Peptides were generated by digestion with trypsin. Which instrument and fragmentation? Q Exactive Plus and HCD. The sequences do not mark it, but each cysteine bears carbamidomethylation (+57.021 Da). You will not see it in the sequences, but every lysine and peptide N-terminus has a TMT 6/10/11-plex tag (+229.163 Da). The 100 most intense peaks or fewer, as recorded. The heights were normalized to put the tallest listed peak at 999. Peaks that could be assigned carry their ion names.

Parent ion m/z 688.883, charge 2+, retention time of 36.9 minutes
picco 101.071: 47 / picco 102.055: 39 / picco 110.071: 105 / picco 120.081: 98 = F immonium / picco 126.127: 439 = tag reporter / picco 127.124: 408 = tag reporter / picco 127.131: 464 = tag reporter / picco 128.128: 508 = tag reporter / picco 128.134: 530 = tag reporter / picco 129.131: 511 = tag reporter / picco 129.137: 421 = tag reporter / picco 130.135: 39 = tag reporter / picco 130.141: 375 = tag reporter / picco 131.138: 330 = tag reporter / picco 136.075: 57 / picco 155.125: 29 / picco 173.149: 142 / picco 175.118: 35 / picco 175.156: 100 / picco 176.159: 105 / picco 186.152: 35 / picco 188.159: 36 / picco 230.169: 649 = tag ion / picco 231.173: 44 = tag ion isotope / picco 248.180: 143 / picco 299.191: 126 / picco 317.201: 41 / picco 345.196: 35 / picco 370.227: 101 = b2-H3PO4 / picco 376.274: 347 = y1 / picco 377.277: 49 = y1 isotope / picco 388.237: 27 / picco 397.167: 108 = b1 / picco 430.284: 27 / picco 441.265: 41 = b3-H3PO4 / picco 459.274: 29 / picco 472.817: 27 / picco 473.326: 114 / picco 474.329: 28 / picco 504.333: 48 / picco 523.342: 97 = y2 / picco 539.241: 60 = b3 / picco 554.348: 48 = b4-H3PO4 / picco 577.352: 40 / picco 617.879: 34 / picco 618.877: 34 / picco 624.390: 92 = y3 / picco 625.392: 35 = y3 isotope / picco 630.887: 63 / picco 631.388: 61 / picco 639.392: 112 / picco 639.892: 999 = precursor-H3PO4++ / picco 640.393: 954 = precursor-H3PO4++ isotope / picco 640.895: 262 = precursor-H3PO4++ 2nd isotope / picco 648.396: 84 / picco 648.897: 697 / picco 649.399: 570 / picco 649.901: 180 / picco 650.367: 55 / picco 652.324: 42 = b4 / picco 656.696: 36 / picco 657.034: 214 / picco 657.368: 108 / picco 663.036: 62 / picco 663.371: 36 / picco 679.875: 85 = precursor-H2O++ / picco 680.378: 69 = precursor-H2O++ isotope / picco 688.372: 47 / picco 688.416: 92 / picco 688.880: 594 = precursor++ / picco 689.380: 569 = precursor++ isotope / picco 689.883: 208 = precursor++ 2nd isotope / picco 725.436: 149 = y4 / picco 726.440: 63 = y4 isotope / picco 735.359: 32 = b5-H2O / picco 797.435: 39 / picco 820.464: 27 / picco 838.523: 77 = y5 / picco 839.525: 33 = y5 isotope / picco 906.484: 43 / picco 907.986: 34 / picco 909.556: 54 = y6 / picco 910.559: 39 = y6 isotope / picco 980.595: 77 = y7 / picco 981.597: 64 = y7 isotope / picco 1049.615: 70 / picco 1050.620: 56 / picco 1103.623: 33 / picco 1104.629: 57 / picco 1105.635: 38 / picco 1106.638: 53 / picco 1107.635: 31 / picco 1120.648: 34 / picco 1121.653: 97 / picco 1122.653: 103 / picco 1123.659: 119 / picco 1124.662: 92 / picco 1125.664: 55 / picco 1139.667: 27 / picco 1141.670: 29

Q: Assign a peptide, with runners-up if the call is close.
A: S[Phospho]AALTTFK
Conf.: very high, 99%

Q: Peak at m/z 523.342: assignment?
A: m/z 523.342 represents y2, namely the last 2 residues (FK), charge 1+.